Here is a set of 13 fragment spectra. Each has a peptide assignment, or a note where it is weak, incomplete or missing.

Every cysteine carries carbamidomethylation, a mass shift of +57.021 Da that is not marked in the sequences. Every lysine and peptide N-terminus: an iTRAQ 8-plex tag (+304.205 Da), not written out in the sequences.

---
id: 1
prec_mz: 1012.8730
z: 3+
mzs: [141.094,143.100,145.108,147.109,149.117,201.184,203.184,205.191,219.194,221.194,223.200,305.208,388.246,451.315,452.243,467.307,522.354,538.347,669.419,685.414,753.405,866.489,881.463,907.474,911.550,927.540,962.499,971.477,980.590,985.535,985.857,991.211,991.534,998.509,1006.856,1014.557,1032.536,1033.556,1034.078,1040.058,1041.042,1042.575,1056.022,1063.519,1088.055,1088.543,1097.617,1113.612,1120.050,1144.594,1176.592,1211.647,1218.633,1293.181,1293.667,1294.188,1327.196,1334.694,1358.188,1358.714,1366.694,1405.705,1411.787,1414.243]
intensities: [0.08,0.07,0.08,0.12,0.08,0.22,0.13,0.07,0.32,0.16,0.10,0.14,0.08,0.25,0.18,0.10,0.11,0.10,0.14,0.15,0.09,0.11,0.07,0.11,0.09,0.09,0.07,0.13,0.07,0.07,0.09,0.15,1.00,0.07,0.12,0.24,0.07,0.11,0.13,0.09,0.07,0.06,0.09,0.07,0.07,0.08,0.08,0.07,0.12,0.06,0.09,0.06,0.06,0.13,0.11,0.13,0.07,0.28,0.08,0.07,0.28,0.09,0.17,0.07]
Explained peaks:
mz,ion
451.315,y1
669.419,y3
1006.856,precursor-H2O+++
1293.667,b16++
522.354,y2
911.550,y5
1097.617,y7
1063.519,b12++
Top hit: M[Dioxidation]YIQDKVEEYADEIFAK (0.35); or none of these (0.65)

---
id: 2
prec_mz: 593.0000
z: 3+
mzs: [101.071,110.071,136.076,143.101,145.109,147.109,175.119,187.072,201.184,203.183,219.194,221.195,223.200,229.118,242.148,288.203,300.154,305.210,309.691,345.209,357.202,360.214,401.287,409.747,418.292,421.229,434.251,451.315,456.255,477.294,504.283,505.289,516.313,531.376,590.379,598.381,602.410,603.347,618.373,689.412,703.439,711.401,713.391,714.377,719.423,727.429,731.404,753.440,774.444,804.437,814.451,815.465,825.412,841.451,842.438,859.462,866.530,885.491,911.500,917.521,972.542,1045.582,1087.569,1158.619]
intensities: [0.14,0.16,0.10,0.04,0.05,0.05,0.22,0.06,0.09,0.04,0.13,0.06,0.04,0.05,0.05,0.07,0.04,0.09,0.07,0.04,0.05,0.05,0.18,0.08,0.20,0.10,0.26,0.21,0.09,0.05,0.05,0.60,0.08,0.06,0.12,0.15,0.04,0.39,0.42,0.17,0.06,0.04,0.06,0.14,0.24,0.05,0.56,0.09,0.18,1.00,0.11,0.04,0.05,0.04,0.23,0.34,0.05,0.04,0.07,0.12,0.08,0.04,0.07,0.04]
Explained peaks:
mz,ion
804.437,b5
505.289,b2
731.404,y6
618.373,b3
603.347,y5
859.462,y7
434.251,b1
842.438,y7-NH3
175.119,y1
401.287,y3
689.412,b4
101.071,immonium Q
714.377,y6-NH3
590.379,a3
917.521,b6
421.229,y7-H2O++
305.210,cleaved tag
972.542,y8
516.313,y4
1087.569,y9
288.203,y2
713.391,y6-H2O
187.072,internal AD
229.118,internal DL
477.294,a2
242.148,internal LQ
357.202,y6-H2O++
300.154,internal LAD
1045.582,b7
841.451,y7-H2O
1158.619,y10
Top hit: EALADLQQSDLLR at M+1 (0.99)

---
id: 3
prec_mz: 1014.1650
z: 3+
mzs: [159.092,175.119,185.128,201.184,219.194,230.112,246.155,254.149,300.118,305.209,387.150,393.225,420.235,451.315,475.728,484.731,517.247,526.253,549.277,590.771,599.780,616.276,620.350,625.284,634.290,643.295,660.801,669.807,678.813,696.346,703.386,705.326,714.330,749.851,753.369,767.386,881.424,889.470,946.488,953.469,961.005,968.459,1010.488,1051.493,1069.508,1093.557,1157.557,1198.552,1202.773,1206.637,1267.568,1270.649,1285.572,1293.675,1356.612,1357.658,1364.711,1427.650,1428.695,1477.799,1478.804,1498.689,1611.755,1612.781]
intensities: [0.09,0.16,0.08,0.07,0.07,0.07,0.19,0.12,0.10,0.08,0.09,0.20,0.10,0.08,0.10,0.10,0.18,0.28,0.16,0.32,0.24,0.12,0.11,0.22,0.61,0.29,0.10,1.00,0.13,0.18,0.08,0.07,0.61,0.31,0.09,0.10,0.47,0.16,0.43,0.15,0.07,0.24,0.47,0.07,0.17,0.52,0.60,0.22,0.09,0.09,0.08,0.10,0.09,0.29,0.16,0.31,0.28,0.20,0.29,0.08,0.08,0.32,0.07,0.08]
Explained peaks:
mz,ion
1157.557,y9
1093.557,y9-CH4SO
1010.488,y8
881.424,b5
946.488,y8-CH4SO
1498.689,b12
1357.658,y11
1428.695,y12
1293.675,y11-CH4SO
1364.711,y12-CH4SO
968.459,b6
1198.552,b8
393.225,y3
1427.650,b11
246.155,y2
696.346,b3
1069.508,b7
1356.612,b10
549.277,b2
175.119,y1
889.470,y7-CH4SO
953.469,y7
620.350,y5
767.386,y6
420.235,b1
1270.649,y10
1285.572,b9
753.369,b4
159.092,immonium W
1206.637,y10-CH4SO
305.209,cleaved tag
703.386,y6-CH4SO
1267.568,b9-H2O
185.128,internal AI
230.112,internal SAA
1611.755,b13
1051.493,b7-H2O
Top hit: DEFGQSTESAAAIASIFGWM[Oxidation]NLFAR at M+1 (0.98)

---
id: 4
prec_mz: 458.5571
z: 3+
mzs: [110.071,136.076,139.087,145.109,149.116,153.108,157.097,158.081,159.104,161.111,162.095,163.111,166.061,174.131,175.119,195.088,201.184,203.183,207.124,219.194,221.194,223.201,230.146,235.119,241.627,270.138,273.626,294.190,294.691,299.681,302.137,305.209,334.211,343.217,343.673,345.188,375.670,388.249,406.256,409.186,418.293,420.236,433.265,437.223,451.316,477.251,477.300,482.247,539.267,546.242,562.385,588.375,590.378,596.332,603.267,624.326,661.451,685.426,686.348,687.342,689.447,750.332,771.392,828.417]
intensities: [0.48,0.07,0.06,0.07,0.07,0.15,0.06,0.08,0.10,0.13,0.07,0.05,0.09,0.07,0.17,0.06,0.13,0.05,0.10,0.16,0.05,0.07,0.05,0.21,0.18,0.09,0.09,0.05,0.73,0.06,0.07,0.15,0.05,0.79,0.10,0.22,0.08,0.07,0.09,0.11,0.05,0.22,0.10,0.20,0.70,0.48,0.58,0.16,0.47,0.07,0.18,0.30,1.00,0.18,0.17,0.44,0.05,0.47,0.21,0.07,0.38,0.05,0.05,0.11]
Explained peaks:
mz,ion
110.071,immonium H
539.267,y5-CH4SO
624.326,b3
345.188,y3-CH4SO
420.236,b1
437.223,precursor-CH4SO+++
596.332,a3
241.627,y4-CH4SO++
175.119,y1
603.267,y5
482.247,y4-CH4SO
305.209,cleaved tag
409.186,y3
828.417,b5
343.673,y6-CH4SO++
270.138,y5-CH4SO++
273.626,y4++
375.670,y6++
546.242,y4
302.137,y5++
771.392,b4
750.332,y6
Top hit: N[Deamidated]GFFGHSM[Oxidation]R (0.99)

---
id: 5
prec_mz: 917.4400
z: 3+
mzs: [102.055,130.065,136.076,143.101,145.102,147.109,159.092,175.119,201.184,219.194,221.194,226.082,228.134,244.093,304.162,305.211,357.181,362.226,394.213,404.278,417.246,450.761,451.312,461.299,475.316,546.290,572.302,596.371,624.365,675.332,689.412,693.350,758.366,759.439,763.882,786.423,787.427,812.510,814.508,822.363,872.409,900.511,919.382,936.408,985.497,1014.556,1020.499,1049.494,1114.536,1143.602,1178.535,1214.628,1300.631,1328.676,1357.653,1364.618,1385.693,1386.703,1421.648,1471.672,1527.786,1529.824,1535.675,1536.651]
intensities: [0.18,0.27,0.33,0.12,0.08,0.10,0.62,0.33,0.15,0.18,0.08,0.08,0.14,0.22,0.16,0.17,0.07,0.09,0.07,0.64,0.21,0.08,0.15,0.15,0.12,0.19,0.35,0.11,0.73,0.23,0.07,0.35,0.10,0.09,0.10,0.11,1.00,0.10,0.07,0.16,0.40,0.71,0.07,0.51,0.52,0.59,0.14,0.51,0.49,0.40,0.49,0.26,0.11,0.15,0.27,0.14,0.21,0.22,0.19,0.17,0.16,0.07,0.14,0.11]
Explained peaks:
mz,ion
787.427,b4
624.365,b3
900.511,b5
404.278,b1
159.092,immonium W
1014.556,b6
985.497,y8-CH4SO
936.408,y7
1049.494,y8
1178.535,y9
1114.536,y9-CH4SO
872.409,y7-CH4SO
1143.602,b7
136.076,immonium Y
175.119,y1
1214.628,b8
675.332,y5
1386.703,b10 isotope
244.093,internal NE
1385.693,b10
417.246,y3
1421.648,y11
546.290,y4
102.055,immonium E
1471.672,y12-CH4SO
305.211,cleaved tag
304.162,y2
822.363,y6
461.299,b2
1328.676,b9
1364.618,y10
1535.675,y12
228.134,internal LN
596.371,a3
758.366,y6-CH4SO
759.439,a4
226.082,internal NE-H2O
919.382,y7-NH3
Top hit: VGYYLNEANGWELNM[Oxidation]EELER at M+1 (0.99)

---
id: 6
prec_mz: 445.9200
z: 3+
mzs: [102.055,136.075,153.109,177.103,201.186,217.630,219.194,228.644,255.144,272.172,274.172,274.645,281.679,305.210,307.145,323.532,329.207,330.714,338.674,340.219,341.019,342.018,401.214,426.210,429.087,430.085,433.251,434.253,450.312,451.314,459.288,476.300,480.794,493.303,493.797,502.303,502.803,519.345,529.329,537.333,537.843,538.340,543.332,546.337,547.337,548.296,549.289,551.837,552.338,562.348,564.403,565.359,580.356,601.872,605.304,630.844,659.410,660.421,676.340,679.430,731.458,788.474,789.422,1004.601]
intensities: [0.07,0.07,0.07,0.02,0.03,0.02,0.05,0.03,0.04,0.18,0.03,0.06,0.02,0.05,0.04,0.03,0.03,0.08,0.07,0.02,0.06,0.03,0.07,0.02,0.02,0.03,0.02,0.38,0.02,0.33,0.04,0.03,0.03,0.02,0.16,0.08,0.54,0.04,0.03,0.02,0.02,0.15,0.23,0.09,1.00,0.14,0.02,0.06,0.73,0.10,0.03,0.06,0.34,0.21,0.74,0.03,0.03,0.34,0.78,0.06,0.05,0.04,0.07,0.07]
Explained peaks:
mz,ion
547.337,b2
676.340,y6
605.304,y5
434.253,b1
660.421,b3
272.172,y2
401.214,y3
338.674,y6++
102.055,immonium E
789.422,y7
274.645,y4++
305.210,cleaved tag
731.458,b4
519.345,a2
255.144,y2-NH3
788.474,b5
529.329,b2-H2O
Top hit: ELIAGFEPR (0.99)

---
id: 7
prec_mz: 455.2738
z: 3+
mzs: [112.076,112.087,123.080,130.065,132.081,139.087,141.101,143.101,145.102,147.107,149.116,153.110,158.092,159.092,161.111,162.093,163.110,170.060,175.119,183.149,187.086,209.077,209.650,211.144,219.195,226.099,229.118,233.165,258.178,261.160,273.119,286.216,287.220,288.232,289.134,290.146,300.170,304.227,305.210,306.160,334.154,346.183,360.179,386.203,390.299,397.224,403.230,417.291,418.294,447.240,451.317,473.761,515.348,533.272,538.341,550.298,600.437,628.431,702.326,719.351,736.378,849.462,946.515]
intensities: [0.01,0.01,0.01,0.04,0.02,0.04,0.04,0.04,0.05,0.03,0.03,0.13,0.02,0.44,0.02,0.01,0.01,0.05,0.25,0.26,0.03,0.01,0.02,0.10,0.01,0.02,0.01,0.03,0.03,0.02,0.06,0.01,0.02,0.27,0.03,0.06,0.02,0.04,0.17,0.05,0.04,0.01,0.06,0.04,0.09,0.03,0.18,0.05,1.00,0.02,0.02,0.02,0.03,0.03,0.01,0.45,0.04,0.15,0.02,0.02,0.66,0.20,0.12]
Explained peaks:
mz,ion
418.294,b1
736.378,y5
550.298,y4
159.092,immonium W
183.149,internal PL-CO
175.119,y1
849.462,y6
403.230,y3
305.210,cleaved tag
628.431,b3
946.515,y7
211.144,internal PL
390.299,a1
273.119,y2-NH3
290.146,y2
360.179,y5-NH3++
306.160,internal WF-CO
334.154,internal WF
386.203,y3-NH3
600.437,a3
515.348,b2
533.272,y4-NH3
397.224,internal PLW
233.165,internal FL-CO
300.170,internal LW
158.092,y1-NH3
719.351,y5-NH3
473.761,y7++
261.160,internal FL
447.240,internal LWF
229.118,internal LN[Deamidated]
112.087,immonium R-NH3
Top hit: IPLWFLN[Deamidated]R (0.99)

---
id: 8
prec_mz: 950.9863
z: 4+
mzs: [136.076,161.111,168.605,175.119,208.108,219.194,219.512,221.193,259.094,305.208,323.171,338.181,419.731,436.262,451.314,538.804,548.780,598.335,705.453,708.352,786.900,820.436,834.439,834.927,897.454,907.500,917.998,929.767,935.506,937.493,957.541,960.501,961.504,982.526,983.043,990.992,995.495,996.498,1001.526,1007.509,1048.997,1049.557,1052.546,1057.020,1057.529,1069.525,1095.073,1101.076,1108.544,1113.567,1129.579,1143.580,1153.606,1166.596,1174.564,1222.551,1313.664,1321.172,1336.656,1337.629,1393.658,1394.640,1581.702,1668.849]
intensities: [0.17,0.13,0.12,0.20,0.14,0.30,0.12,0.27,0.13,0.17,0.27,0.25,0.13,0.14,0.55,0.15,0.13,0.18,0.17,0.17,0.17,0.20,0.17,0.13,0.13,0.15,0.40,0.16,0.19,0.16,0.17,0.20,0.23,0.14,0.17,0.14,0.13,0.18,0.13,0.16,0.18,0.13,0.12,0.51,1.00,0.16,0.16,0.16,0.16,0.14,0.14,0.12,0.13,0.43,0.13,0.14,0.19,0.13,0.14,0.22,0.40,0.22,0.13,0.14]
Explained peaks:
mz,ion
1057.529,y18++ isotope
1057.020,y18++
1166.596,b8
1393.658,y11
323.171,internal PPQ
338.181,y2
961.504,y7 isotope
960.501,y7
175.119,y1
1313.664,b9
598.335,y4
136.076,immonium Y
705.453,b4
1113.567,y19++
1336.656,y10
Top hit: SLSLTECAFTGTLPPQLGNLGNDFSQFFIYR at M+3 (0.70); or SLSLTECAFTGTLPPQLGNLGNDFSQ[Deamidated]FFIYR at M+2 (0.05); or none of these (0.25)

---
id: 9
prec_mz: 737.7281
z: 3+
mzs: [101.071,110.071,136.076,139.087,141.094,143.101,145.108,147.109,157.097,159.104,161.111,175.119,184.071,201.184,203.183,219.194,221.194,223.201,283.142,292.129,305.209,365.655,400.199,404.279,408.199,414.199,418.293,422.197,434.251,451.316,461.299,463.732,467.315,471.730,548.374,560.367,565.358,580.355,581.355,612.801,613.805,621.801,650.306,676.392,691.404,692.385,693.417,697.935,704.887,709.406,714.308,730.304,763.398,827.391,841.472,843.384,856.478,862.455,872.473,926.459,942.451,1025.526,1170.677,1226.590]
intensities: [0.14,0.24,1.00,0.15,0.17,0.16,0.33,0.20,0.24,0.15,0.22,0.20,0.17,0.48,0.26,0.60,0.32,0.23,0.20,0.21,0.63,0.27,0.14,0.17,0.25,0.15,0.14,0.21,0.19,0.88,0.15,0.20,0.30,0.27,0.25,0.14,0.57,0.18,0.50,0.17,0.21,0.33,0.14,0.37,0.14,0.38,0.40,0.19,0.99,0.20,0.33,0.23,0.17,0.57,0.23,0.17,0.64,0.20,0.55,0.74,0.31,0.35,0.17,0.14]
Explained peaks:
mz,ion
136.076,immonium Y
451.316,y1
856.478,y4
305.209,cleaved tag
565.358,y2
693.417,y3
676.392,y3-NH3
942.451,b5
730.304,b3
843.384,b4
101.071,immonium Q
Top hit: M[Dioxidation]M[Oxidation]DIVVNSLYQNK (0.90)

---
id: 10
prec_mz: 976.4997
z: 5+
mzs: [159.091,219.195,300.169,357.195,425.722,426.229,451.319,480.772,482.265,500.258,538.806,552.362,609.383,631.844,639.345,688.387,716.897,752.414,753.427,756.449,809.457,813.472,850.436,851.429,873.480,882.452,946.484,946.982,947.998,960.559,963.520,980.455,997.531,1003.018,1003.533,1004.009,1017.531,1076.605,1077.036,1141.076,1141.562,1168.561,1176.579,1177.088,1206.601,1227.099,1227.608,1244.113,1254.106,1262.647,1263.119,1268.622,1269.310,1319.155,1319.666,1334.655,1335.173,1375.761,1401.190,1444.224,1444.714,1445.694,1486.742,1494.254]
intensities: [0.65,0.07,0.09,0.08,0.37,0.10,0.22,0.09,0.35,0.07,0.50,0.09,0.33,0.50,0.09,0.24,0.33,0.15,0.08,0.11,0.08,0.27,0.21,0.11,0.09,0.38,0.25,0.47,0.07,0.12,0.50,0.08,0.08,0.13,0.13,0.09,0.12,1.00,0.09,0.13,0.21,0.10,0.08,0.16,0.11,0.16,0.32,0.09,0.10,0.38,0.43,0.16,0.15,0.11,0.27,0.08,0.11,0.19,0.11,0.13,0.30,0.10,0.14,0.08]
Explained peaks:
mz,ion
1076.605,b8
159.091,immonium W
963.520,b7
946.982,y15++ isotope
882.452,y14++
609.383,y3
813.472,y5
946.484,y15++
451.319,y1
850.436,b6
1375.761,b10
1003.018,y16++
756.449,y4
1168.561,y30+++
552.362,y2
480.772,y6++
639.345,y9++
Top hit: GVM[Oxidation]GNALIWIGALEM[Dioxidation]VSYIATAEMLQGSGREPGYFGFGTK (0.20); or GVM[Oxidation]GNALIWIGALEMVSYIATAEM[Dioxidation]LQGSGREPGYFGFGTK (0.15); or none of these (0.65)

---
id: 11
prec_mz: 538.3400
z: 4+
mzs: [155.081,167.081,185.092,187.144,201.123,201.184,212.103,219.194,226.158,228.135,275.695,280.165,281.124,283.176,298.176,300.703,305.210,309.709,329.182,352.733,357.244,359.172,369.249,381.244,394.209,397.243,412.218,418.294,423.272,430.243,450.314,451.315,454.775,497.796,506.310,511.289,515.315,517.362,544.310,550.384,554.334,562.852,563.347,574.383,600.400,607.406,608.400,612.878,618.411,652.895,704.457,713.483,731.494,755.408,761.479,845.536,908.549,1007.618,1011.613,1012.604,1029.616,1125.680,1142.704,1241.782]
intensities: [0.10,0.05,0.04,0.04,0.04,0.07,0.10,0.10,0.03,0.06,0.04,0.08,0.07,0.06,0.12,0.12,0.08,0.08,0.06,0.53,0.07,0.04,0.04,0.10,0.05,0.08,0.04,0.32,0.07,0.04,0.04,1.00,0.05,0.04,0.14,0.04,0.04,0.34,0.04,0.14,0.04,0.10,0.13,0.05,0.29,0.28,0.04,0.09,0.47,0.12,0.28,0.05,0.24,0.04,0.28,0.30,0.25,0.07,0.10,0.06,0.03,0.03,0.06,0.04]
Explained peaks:
mz,ion
451.315,y1
352.733,y4++
618.411,b3
517.362,b2
418.294,b1
845.536,b5
600.400,b3-H2O
607.406,y3
761.479,y5
704.457,y4
908.549,y6
731.494,b4
550.384,y2
652.895,y10++
298.176,internal PSL
212.103,internal NP
381.244,y5++
155.081,internal GP
1011.613,b7-H2O
305.210,cleaved tag
280.165,internal PSL-H2O
397.243,internal PSLV
1007.618,y7
1142.704,b8
329.182,internal TIN
228.135,internal IN
1012.604,b7-NH3
167.081,internal PS-H2O
454.775,y6++
713.483,b4-H2O
185.092,internal PS
275.695,y2++
201.123,internal VT
1241.782,b9
412.218,internal INPS
359.172,internal FGPG
544.310,internal PSLVF
1125.680,b8-NH3
1029.616,b7
Top hit: LVTINPSLVFGPGVK at M+1 (0.99)

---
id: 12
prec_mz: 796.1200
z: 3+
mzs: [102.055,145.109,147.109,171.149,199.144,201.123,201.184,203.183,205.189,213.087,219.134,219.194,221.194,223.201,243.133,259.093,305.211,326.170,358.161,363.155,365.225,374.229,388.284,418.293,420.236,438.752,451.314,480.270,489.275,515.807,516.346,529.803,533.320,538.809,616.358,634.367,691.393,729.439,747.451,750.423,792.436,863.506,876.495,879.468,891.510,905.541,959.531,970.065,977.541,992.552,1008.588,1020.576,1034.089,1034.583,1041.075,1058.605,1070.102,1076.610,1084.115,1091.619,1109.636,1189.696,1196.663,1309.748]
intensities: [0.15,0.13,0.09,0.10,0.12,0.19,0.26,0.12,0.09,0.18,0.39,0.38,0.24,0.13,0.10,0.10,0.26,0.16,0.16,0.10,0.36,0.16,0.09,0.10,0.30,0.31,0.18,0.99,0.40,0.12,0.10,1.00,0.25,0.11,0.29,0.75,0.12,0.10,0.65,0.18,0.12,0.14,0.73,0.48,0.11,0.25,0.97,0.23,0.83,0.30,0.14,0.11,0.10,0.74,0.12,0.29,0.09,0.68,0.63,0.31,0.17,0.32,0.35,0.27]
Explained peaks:
mz,ion
959.531,b6-H2O
977.541,b6
634.367,b3
1034.583,b13++
876.495,b5
1076.610,b7
747.451,b4
1084.115,b14++
219.134,y2
1196.663,y8
1189.696,b8
1091.619,y7-H2O
420.236,b1
1058.605,b7-H2O
616.358,b3-H2O
1309.748,y9
305.211,cleaved tag
533.320,b2
905.541,b11++
970.065,b12++
201.123,y2-H2O
750.423,internal STKE
1109.636,y7
358.161,internal EEV
102.055,y1-H2O
1008.588,y6
691.393,internal KEE
199.144,internal VV
792.436,internal TKEE
259.093,internal EE
243.133,internal IE
729.439,b4-H2O
171.149,internal VV-CO
Top hit: DLTIETVLSTKEEVVT at M+1 (0.99)

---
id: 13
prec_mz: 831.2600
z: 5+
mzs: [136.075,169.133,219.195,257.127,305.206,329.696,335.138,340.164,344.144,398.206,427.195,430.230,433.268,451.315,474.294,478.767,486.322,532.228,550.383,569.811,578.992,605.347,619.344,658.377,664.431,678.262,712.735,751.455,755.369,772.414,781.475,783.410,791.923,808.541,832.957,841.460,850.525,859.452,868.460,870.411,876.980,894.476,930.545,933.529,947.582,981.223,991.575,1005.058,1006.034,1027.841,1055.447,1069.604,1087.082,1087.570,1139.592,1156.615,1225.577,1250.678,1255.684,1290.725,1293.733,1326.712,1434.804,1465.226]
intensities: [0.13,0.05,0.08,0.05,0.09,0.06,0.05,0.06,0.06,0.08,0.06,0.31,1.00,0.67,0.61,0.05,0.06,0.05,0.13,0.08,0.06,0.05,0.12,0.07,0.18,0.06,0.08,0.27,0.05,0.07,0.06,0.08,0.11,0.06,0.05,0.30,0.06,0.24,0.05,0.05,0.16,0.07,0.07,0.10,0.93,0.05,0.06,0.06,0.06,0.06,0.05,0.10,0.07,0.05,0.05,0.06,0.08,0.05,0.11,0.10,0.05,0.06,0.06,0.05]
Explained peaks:
mz,ion
433.268,b1
947.582,y6
451.315,y1
474.294,y6++
751.455,y4
859.452,b5
664.431,y3
136.075,immonium Y
550.383,y2
1255.684,b9
1069.604,b7
1290.725,y9
772.414,b4
930.545,y6-NH3
658.377,b3
1005.058,y16++
850.525,y5
1326.712,b10
344.144,internal LDD
1156.615,b8
1139.592,b8-NH3
Top hit: QPQNSPLSVAQQVALIYTGINGYLDDLPVSNVK at M+2 (0.55); or QPQNSPLSVAQQVALIYTGIN[Deamidated]GYLDDLPVSNVK at M+1 (0.45)

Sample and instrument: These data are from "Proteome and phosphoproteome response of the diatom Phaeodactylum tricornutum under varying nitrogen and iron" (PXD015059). Derived from Phaeodactylum tricornutum. For digestion, trypsin was used. MS/MS acquired on LTQ Orbitrap Velos.